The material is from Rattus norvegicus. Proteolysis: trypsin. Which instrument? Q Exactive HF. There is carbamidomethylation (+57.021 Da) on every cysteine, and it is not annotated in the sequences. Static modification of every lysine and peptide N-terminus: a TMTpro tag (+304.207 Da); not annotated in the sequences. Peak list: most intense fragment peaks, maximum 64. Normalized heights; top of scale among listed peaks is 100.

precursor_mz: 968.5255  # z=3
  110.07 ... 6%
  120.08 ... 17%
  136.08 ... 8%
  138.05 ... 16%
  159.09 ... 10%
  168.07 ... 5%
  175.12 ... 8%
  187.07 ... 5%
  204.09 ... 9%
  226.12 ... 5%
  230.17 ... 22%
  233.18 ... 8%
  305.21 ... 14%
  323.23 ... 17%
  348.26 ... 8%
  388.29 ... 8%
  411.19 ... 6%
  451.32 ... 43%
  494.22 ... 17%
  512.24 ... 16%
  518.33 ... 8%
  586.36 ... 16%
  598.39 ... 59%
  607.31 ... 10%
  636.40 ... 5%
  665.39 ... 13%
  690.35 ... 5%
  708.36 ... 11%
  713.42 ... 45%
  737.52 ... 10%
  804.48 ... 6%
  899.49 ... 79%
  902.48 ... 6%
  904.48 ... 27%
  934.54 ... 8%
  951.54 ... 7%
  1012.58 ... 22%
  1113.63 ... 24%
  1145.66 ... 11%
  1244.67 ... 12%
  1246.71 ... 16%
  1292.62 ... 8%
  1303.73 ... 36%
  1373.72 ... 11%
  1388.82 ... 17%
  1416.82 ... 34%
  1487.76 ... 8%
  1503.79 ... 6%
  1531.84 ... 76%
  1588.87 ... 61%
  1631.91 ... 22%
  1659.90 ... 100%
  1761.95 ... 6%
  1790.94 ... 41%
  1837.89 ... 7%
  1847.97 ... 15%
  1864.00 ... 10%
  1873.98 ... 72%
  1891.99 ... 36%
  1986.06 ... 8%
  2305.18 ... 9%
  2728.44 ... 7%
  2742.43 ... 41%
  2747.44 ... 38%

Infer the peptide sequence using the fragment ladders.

The neutral mass calculated from the precursor m/z 968.5255 and charge 3+ is 2902.555 Da.

The y ladder begins at 19.018 (water plus a proton) and is read from the C-terminus:
y1 451.32: +432.30 = K(+304.21)
y2 598.39: +147.07 = F
y3 713.42: +115.03 = D
y4 899.49: +186.07 = W
y5 1012.58: +113.09 = L/I
y6 1113.63: +101.05 = T
y7 1244.67: +131.04 = M
y 1487.76: +243.09 = a mass that would fit D + Q, or E + N, or G + W
MH+ exceeds the last y ion by 1415.80, corresponding to an unread stretch

b series from the N-terminal end, starting value H+ (1.007):
b1 737.52: +736.51 = K(+304.21) with the terminal +304.21
b 1145.66: +408.14 = an unread stretch
b 1246.71: +101.05 = T
b 1303.73: +57.02 = G
b 1416.82: +113.09 = L/I
b 1531.84: +115.02 = D
b 1588.87: +57.03 = G
b 1659.90: +71.03 = A
b 1790.94: +131.04 = M
b 1891.99: +101.05 = T

So far the sequence reads K[408.14]TGLDGAMTLWDFK, with masses in place of the unread parts. Each L may be isoleucine.

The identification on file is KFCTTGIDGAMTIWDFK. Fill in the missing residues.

Gap 408.14 -> FC[+57.0215]T (408.147)
The peptide's calculated mass is 2902.554 Da.

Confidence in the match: 99%
Labelled peaks: 1659.90 b10, 899.49 y4, 1531.84 b8, 1873.98 b12-H2O, 1588.87 b9, 598.39 y2, 713.42 y3, 451.32 y1, 1790.94 b11, 1891.99 b12, 1303.73 b6, 1416.82 b7, 1113.63 y6, 1631.91 a10, 1012.58 y5, 120.08 imm F, 1388.82 a7, 1246.71 b5, 305.21 intact tag, 1244.67 y7, 1145.66 b4, 159.09 imm W, 1864.00 a12, 737.52 b1, 1487.76 y10